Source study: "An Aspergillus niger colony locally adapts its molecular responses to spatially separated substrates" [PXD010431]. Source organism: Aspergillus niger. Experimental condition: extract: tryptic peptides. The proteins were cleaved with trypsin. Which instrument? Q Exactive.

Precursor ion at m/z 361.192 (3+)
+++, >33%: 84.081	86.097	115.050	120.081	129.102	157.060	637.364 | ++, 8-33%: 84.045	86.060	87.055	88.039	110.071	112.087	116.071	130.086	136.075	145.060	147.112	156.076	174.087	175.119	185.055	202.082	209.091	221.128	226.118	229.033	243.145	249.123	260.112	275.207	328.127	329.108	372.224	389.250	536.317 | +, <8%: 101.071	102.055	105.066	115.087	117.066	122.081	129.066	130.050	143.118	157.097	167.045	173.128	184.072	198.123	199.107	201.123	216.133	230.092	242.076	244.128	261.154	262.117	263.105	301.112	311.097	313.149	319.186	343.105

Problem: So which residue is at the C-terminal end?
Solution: Lysine (K).

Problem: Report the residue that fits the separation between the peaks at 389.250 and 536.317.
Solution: A residue mass of 147.068, that of phenylalanine (F), matches the observed gap of 147.067.

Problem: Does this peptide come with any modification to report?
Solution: No modifications to list.

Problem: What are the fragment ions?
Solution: 84.081 -> immonium K-NH3, 87.055 -> immonium N, 120.081 -> immonium F, 129.102 -> y1-H2O, 130.086 -> y1-NH3, 147.112 -> y1, 174.087 -> a2, 184.072 -> b2-H2O, 185.055 -> b2-NH3, 202.082 -> b2, 226.118 -> int. SGV-H2O, 244.128 -> int. SGV, 275.207 -> y2, 319.186 -> y5^2, 328.127 -> b4-H2O, 329.108 -> b4-NH3, 372.224 -> y3-NH3, 389.250 -> y3, 536.317 -> y4, 637.364 -> y5

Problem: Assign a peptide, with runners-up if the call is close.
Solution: SNSGVTFNKK
Reliability: 99%
Also possible: -

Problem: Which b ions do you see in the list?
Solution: b2.

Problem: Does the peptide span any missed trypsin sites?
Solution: 1 in total, after K9.